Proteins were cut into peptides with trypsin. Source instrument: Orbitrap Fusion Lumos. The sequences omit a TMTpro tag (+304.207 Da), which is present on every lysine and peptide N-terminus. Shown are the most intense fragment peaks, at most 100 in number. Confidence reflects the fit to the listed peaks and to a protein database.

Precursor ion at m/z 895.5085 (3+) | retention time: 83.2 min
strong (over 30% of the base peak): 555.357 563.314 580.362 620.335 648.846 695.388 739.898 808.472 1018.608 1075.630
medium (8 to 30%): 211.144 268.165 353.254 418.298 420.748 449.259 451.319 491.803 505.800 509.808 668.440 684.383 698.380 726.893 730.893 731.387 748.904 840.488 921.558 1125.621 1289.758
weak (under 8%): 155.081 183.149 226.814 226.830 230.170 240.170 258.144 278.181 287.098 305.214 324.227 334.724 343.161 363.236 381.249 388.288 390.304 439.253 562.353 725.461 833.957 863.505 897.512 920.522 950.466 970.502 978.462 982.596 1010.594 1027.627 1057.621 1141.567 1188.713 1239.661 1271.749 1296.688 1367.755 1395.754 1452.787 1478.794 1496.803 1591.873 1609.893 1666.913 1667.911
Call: LHIGDGLDNGVTIGPLIDEK
Confidence: 99%
Modifications: only the fixed ones
Precursor mass error: -0.2 ppm
Backbone bonds with an ion: 19 of 19
Neutral mass: 2683.504 Da
Peak identities: GP internal 155.081, PL-CO internal 183.149, PL internal 211.144, GVT internal 258.144, IGP internal 268.165, b2++ 278.181, DNG internal 287.098, whole tag 305.214, PLI internal 324.227, b3++ 334.724, LDN internal 343.161, b4++ 363.236, IGPL internal 381.249, a1 390.304, b1 418.298, b5++ 420.748, PLID internal 439.253, b6++ 449.259, y1 451.319, b7++ 505.800, y6++ 509.808, b2 555.357, y2-H2O 562.353, b8++ 563.314, y2 580.362, b9++ 620.335, b10++ 648.846, b3 668.440, y3 695.388, b11++ 698.380, b4 725.461, b12-H2O++ 739.898, b12++ 748.904, y4 808.472, b14++ 833.957, b5 840.488, b6 897.512, y5 921.558, a7 982.596, b7 1010.594, y6 1018.608, y7-H2O 1057.621, y7 1075.630, b8 1125.621, y8 1188.713, b9 1239.661, y9-H2O 1271.749, y9 1289.758, b10 1296.688, a11 1367.755, b11 1395.754, b12-H2O 1478.794, b12 1496.803, b13-H2O 1591.873, b13 1609.893, b14 1666.913, b14 isotope 1667.911